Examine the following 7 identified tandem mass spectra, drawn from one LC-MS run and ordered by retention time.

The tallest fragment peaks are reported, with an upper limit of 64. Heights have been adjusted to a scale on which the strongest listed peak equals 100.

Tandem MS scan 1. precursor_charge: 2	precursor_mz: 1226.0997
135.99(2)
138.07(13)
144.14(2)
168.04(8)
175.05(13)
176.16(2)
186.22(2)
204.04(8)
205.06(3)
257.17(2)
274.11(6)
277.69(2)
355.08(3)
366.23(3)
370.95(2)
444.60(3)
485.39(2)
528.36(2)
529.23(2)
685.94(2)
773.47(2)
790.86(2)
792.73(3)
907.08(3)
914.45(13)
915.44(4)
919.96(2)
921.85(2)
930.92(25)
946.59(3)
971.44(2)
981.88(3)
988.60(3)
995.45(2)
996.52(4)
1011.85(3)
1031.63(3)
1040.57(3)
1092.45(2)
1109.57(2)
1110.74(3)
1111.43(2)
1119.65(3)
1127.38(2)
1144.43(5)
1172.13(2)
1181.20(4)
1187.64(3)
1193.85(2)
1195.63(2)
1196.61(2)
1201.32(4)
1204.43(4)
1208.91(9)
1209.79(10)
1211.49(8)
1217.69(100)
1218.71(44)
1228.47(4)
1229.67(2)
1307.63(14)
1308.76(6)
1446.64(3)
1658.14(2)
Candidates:
* QSSSSDC(+57.02)VHRPTQGYFAVAVVR (confidence 90%)
Share of listed intensity explained: 20% | Cleavages seen: 5 of 21
Interpreted peaks:
135.99(2) = Y immonium
138.07(13) = ?
144.14(2) = ?
168.04(8) = ?
175.05(13) = y1
176.16(2) = ?
186.22(2) = ?
204.04(8) = ?
205.06(3) = ?
257.17(2) = ?
274.11(6) = y2
277.69(2) = ?
355.08(3) = y3-H2O
366.23(3) = ?
370.95(2) = ?
444.60(3) = ?
485.39(2) = ?
528.36(2) = ?
529.23(2) = ?
685.94(2) = ?
773.47(2) = ?
790.86(2) = ?
792.73(3) = ?
907.08(3) = ?
914.45(13) = ?
915.44(4) = ?
919.96(2) = ?
921.85(2) = ?
930.92(25) = y16++
946.59(3) = ?
971.44(2) = ?
981.88(3) = ?
988.60(3) = ?
995.45(2) = ?
996.52(4) = ?
1011.85(3) = ?
1031.63(3) = ?
1040.57(3) = ?
1092.45(2) = ?
1109.57(2) = y10
1110.74(3) = ?
1111.43(2) = ?
1119.65(3) = ?
1127.38(2) = b10-NH3
1144.43(5) = b10
1172.13(2) = ?
1181.20(4) = ?
1187.64(3) = ?
1193.85(2) = ?
1195.63(2) = ?
1196.61(2) = ?
1201.32(4) = ?
1204.43(4) = ?
1208.91(9) = ?
1209.79(10) = ?
1211.49(8) = ?
1217.69(100) = ?
1218.71(44) = ?
1228.47(4) = ?
1229.67(2) = ?
1307.63(14) = y12
1308.76(6) = y12 13C
1446.64(3) = y13-NH3
1658.14(2) = ?

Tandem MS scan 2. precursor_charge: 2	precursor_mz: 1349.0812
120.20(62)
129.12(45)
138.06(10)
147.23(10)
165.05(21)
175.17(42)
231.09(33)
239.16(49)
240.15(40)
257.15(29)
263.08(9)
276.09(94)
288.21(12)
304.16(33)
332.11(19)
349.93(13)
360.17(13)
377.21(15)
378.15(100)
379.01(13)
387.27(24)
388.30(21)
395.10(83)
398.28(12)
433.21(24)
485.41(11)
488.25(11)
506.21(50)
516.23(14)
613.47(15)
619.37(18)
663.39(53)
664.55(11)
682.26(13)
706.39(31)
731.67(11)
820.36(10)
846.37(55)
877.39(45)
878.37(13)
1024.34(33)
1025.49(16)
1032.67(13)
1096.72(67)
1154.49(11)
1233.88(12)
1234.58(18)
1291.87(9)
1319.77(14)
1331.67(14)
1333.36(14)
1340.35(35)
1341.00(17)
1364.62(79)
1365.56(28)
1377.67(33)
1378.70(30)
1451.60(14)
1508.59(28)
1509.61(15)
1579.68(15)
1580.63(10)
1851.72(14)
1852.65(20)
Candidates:
* DDFQKPDGSQAGSPNEFGNSWEER (confidence 99%)
Share of listed intensity explained: 54% | Cleavages seen: 18 of 23
Interpreted peaks:
120.20(62) = F immonium
129.12(45) = ?
138.06(10) = ?
147.23(10) = ?
165.05(21) = ?
175.17(42) = y1
231.09(33) = b2
239.16(49) = ?
240.15(40) = ?
257.15(29) = ?
263.08(9) = ?
276.09(94) = ?
288.21(12) = ?
304.16(33) = y2
332.11(19) = ?
349.93(13) = ?
360.17(13) = b3-H2O
377.21(15) = ?
378.15(100) = b3
379.01(13) = b3 13C
387.27(24) = ?
388.30(21) = ?
395.10(83) = ?
398.28(12) = ?
433.21(24) = y3
485.41(11) = ?
488.25(11) = b4-H2O
506.21(50) = b4
516.23(14) = ?
613.47(15) = ?
619.37(18) = y4
663.39(53) = ?
664.55(11) = ?
682.26(13) = ?
706.39(31) = y5
731.67(11) = ?
820.36(10) = y6
846.37(55) = b7
877.39(45) = y7
878.37(13) = y7 13C
1024.34(33) = y8
1025.49(16) = y8 13C
1032.67(13) = y19++
1096.72(67) = y20++
1154.49(11) = ?
1233.88(12) = ?
1234.58(18) = ?
1291.87(9) = y23++
1319.77(14) = ?
1331.67(14) = ?
1333.36(14) = ?
1340.35(35) = precursor-H2O++
1341.00(17) = ?
1364.62(79) = y11
1365.56(28) = y11 13C
1377.67(33) = ?
1378.70(30) = ?
1451.60(14) = y12
1508.59(28) = y13
1509.61(15) = y13 13C
1579.68(15) = y14
1580.63(10) = y14 13C
1851.72(14) = y17
1852.65(20) = y17 13C

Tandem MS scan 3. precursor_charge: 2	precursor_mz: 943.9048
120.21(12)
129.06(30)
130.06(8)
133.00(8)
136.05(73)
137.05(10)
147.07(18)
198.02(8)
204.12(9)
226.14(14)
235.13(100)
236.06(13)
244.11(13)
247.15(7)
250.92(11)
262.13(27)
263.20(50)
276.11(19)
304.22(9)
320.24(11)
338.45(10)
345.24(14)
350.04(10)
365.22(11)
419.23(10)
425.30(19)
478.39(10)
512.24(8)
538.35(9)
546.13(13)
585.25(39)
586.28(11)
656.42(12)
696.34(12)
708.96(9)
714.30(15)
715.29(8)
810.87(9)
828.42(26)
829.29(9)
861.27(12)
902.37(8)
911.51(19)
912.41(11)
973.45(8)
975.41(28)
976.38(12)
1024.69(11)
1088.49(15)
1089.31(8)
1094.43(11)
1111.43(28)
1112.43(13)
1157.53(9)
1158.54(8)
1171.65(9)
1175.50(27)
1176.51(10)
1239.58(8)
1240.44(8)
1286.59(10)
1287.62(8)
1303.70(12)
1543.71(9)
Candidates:
* VYSSFQSLM(+15.99)NEC(+57.02)YDK (confidence 99%)
Share of listed intensity explained: 60% | Cleavages seen: 11 of 14
Interpreted peaks:
120.21(12) = F immonium
129.06(30) = y1-H2O
130.06(8) = ?
133.00(8) = ?
136.05(73) = Y immonium
137.05(10) = ?
147.07(18) = y1
198.02(8) = ?
204.12(9) = ?
226.14(14) = ?
235.13(100) = a2
236.06(13) = ?
244.11(13) = y2-H2O
247.15(7) = ?
250.92(11) = ?
262.13(27) = y2
263.20(50) = b2
276.11(19) = ?
304.22(9) = ?
320.24(11) = ?
338.45(10) = ?
345.24(14) = ?
350.04(10) = ?
365.22(11) = ?
419.23(10) = b4-H2O
425.30(19) = y3
478.39(10) = ?
512.24(8) = ?
538.35(9) = ?
546.13(13) = ?
585.25(39) = y4
586.28(11) = y4 13C
656.42(12) = ?
696.34(12) = y5-H2O
708.96(9) = ?
714.30(15) = y5
715.29(8) = y5 13C
810.87(9) = ?
828.42(26) = y6
829.29(9) = y6 13C
861.27(12) = ?
902.37(8) = ?
911.51(19) = ?
912.41(11) = ?
973.45(8) = ?
975.41(28) = y7
976.38(12) = y7 13C
1024.69(11) = ?
1088.49(15) = y8
1089.31(8) = y8 13C
1094.43(11) = ?
1111.43(28) = ?
1112.43(13) = ?
1157.53(9) = y9-H2O
1158.54(8) = ?
1171.65(9) = ?
1175.50(27) = y9
1176.51(10) = y9 13C
1239.58(8) = ?
1240.44(8) = ?
1286.59(10) = y10-NH3
1287.62(8) = y10-NH3 13C
1303.70(12) = y10
1543.71(9) = ?

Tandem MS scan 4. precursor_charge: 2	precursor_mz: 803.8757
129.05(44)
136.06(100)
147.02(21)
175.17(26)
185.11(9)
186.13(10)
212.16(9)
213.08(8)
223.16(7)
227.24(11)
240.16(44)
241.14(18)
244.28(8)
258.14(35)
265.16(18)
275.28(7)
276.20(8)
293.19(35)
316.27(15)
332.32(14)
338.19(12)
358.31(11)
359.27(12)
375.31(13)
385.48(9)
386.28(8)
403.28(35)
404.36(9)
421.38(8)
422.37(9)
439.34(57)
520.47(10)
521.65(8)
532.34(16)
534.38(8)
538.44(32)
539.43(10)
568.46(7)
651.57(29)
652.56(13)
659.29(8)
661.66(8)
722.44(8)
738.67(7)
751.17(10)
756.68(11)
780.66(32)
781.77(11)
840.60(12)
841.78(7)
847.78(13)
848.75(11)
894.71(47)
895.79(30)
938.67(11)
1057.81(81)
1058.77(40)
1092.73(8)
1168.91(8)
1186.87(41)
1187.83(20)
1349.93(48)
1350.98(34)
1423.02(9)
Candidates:
* EQYEYNELVTYR (confidence 99%)
Share of listed intensity explained: 64% | Cleavages seen: 10 of 11
Interpreted peaks:
129.05(44) = ?
136.06(100) = Y immonium
147.02(21) = ?
175.17(26) = y1
185.11(9) = ?
186.13(10) = ?
212.16(9) = ?
213.08(8) = ?
223.16(7) = ?
227.24(11) = ?
240.16(44) = b2-H2O
241.14(18) = ?
244.28(8) = ?
258.14(35) = b2
265.16(18) = ?
275.28(7) = ?
276.20(8) = ?
293.19(35) = ?
316.27(15) = ?
332.32(14) = ?
338.19(12) = y2
358.31(11) = ?
359.27(12) = ?
375.31(13) = ?
385.48(9) = ?
386.28(8) = ?
403.28(35) = b3-H2O
404.36(9) = ?
421.38(8) = ?
422.37(9) = y3-NH3
439.34(57) = y3
520.47(10) = y4-H2O or y8-H2O++
521.65(8) = ?
532.34(16) = b4-H2O
534.38(8) = ?
538.44(32) = y4
539.43(10) = y4 13C
568.46(7) = ?
651.57(29) = y5
652.56(13) = y5 13C
659.29(8) = ?
661.66(8) = ?
722.44(8) = ?
738.67(7) = ?
751.17(10) = ?
756.68(11) = ?
780.66(32) = y6
781.77(11) = y6 13C
840.60(12) = ?
841.78(7) = ?
847.78(13) = ?
848.75(11) = ?
894.71(47) = y7
895.79(30) = y7 13C
938.67(11) = b7-H2O
1057.81(81) = y8
1058.77(40) = y8 13C
1092.73(8) = ?
1168.91(8) = ?
1186.87(41) = y9
1187.83(20) = y9 13C
1349.93(48) = y10
1350.98(34) = y10 13C
1423.02(9) = ?

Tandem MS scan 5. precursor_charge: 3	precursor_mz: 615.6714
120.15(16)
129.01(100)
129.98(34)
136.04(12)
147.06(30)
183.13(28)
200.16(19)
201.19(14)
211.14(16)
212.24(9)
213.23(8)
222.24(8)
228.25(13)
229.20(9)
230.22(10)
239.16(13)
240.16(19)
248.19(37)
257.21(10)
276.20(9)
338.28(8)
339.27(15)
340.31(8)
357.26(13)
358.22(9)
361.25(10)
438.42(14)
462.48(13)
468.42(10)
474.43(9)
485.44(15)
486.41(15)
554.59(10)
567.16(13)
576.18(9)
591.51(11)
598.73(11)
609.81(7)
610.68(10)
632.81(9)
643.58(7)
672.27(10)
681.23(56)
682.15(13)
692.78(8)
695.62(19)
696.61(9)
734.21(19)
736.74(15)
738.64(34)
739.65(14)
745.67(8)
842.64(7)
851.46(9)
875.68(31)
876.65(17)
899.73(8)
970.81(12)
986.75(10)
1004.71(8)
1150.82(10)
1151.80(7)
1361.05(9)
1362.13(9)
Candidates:
* KQVEPLFQHFETLTK (confidence 99%)
Share of listed intensity explained: 63% | Cleavages seen: 13 of 14
Interpreted peaks:
120.15(16) = F immonium
129.01(100) = b2++ or y1-H2O
129.98(34) = ?
136.04(12) = ?
147.06(30) = y1
183.13(28) = ?
200.16(19) = ?
201.19(14) = ?
211.14(16) = ?
212.24(9) = ?
213.23(8) = ?
222.24(8) = ?
228.25(13) = ?
229.20(9) = ?
230.22(10) = y2-H2O
239.16(13) = ?
240.16(19) = ?
248.19(37) = y2
257.21(10) = b2
276.20(9) = ?
338.28(8) = b3-H2O
339.27(15) = ?
340.31(8) = ?
357.26(13) = ?
358.22(9) = ?
361.25(10) = y3
438.42(14) = y7++
462.48(13) = y4
468.42(10) = b4-NH3
474.43(9) = ?
485.44(15) = b4
486.41(15) = ?
554.59(10) = b9++ or a5
567.16(13) = ?
576.18(9) = y9++
591.51(11) = y5
598.73(11) = ?
609.81(7) = precursor-H2O+++
610.68(10) = ?
632.81(9) = y10++
643.58(7) = ?
672.27(10) = y11-H2O++
681.23(56) = y11++
682.15(13) = ?
692.78(8) = b11++
695.62(19) = b6
696.61(9) = b6 13C
734.21(19) = b12-H2O++
736.74(15) = y12-H2O++
738.64(34) = y6
739.65(14) = y6 13C
745.67(8) = y12++
842.64(7) = b7
851.46(9) = ?
875.68(31) = y7
876.65(17) = y7 13C
899.73(8) = ?
970.81(12) = b8
986.75(10) = ?
1004.71(8) = ?
1150.82(10) = y9
1151.80(7) = y9 13C
1361.05(9) = y11
1362.13(9) = y11 13C

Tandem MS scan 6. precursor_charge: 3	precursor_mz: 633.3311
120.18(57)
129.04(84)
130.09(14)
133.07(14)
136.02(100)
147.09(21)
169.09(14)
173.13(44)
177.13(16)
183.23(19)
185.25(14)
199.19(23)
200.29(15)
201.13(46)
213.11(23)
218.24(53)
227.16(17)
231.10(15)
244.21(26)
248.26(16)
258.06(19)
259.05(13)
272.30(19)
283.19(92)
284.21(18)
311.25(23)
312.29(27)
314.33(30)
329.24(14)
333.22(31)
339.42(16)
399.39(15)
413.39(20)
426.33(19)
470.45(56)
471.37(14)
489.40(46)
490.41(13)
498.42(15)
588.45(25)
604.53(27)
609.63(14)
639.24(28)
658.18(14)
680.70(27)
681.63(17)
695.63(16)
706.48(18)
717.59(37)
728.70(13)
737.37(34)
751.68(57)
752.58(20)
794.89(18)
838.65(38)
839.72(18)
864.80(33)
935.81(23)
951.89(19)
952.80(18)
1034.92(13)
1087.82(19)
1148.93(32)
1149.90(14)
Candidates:
* FYDPVKGQVLFDGVDAK (confidence 99%)
Share of listed intensity explained: 37% | Cleavages seen: 10 of 16
Interpreted peaks:
120.18(57) = F immonium
129.04(84) = ?
130.09(14) = ?
133.07(14) = ?
136.02(100) = Y immonium
147.09(21) = ?
169.09(14) = ?
173.13(44) = ?
177.13(16) = ?
183.23(19) = ?
185.25(14) = ?
199.19(23) = ?
200.29(15) = ?
201.13(46) = ?
213.11(23) = ?
218.24(53) = y2
227.16(17) = ?
231.10(15) = ?
244.21(26) = ?
248.26(16) = ?
258.06(19) = ?
259.05(13) = ?
272.30(19) = ?
283.19(92) = ?
284.21(18) = ?
311.25(23) = b2
312.29(27) = ?
314.33(30) = ?
329.24(14) = ?
333.22(31) = y3
339.42(16) = ?
399.39(15) = ?
413.39(20) = ?
426.33(19) = b3
470.45(56) = ?
471.37(14) = ?
489.40(46) = y5
490.41(13) = y5 13C
498.42(15) = ?
588.45(25) = ?
604.53(27) = y6
609.63(14) = ?
639.24(28) = y12++ or b11-H2O++
658.18(14) = ?
680.70(27) = ?
681.63(17) = ?
695.63(16) = ?
706.48(18) = ?
717.59(37) = ?
728.70(13) = ?
737.37(34) = y14++
751.68(57) = y7
752.58(20) = y7 13C
794.89(18) = y15++
838.65(38) = ?
839.72(18) = ?
864.80(33) = y8
935.81(23) = b8
951.89(19) = ?
952.80(18) = ?
1034.92(13) = b9
1087.82(19) = ?
1148.93(32) = y11
1149.90(14) = y11 13C

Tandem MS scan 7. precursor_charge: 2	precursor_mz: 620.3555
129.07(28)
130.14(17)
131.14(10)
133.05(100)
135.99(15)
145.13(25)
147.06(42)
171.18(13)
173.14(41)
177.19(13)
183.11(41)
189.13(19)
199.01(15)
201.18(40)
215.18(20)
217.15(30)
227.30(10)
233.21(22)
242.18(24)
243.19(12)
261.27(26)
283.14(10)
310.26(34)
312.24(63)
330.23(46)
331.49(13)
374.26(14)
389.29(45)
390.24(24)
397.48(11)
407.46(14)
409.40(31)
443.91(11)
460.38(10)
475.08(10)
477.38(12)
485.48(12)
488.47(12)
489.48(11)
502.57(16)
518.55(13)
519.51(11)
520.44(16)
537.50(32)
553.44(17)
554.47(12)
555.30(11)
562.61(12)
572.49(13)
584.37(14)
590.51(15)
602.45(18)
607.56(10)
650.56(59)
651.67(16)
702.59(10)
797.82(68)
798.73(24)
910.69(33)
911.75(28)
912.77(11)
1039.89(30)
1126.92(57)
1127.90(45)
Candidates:
* ISELFLQVYK (confidence 99%)
Share of listed intensity explained: 50% | Cleavages seen: 9 of 9
Interpreted peaks:
129.07(28) = ?
130.14(17) = ?
131.14(10) = ?
133.05(100) = ?
135.99(15) = Y immonium
145.13(25) = ?
147.06(42) = y1
171.18(13) = ?
173.14(41) = a2
177.19(13) = ?
183.11(41) = b2-H2O
189.13(19) = ?
199.01(15) = ?
201.18(40) = b2
215.18(20) = ?
217.15(30) = ?
227.30(10) = ?
233.21(22) = ?
242.18(24) = ?
243.19(12) = ?
261.27(26) = ?
283.14(10) = ?
310.26(34) = y2
312.24(63) = b3-H2O
330.23(46) = b3
331.49(13) = ?
374.26(14) = ?
389.29(45) = ?
390.24(24) = ?
397.48(11) = ?
407.46(14) = ?
409.40(31) = y3
443.91(11) = ?
460.38(10) = ?
475.08(10) = ?
477.38(12) = ?
485.48(12) = ?
488.47(12) = ?
489.48(11) = ?
502.57(16) = ?
518.55(13) = ?
519.51(11) = ?
520.44(16) = y4-NH3 or y8++
537.50(32) = y4
553.44(17) = ?
554.47(12) = ?
555.30(11) = ?
562.61(12) = ?
572.49(13) = b5-H2O
584.37(14) = ?
590.51(15) = b5
602.45(18) = ?
607.56(10) = ?
650.56(59) = y5
651.67(16) = y5 13C
702.59(10) = ?
797.82(68) = y6
798.73(24) = y6 13C
910.69(33) = y7
911.75(28) = ?
912.77(11) = ?
1039.89(30) = y8
1126.92(57) = y9
1127.90(45) = y9 13C

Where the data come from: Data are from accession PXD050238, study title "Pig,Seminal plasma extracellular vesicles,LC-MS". Origin (species): Sus scrofa domesticus. Sample conditions: strain: Yorkshire; material: seminal plasma extracellular vesicles; extract: ultracentrifugation-isolated vesicles, urea lysis, FASP trypsin digest. The digest was prepared with trypsin. Instrument = Orbitrap Fusion; fragmentation = HCD. The fragment scans are low resolution (about ±0.5 m/z).